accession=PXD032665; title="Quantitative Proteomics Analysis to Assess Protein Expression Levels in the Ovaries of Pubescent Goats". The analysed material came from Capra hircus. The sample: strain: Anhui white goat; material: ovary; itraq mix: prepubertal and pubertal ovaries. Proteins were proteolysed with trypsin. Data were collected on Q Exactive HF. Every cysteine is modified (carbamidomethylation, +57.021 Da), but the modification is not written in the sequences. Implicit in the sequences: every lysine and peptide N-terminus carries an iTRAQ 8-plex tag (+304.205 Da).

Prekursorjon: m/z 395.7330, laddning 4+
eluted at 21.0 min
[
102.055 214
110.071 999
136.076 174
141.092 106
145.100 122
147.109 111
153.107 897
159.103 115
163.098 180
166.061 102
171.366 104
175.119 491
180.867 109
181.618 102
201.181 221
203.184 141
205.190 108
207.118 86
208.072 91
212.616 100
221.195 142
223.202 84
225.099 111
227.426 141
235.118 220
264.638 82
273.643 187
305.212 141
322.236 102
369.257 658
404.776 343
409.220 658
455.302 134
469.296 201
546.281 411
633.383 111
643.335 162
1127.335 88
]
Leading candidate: KAEPHSFR
Estimated probability: 99%
Modified residues: only the fixed ones; Formula: C57[13C]14H114N20[15N]2O18; Error: -4.0 ppm; Bonds covered: 6 of 7; Source protein: Tensin-2 (TNS2, A0A452DSA4); Location: 28-35; Taxon: Capra hircus; Neutral mass: 1578.903 Da; Residues the ladder does not order: S6-F7
What each peak is: imm. H at 110.07 | b1(2+) at 369.26 | y3 at 409.22 | y1 at 175.12 | y4 at 546.28 | b2(2+) at 404.78 | int(PH) at 235.12 | imm. E at 102.06 | b3(2+) at 469.30 | y4(2+) at 273.64 | y5 at 643.34 | tag ion at 305.21 | int(HS) at 225.10 | y4-H2O(2+) at 264.64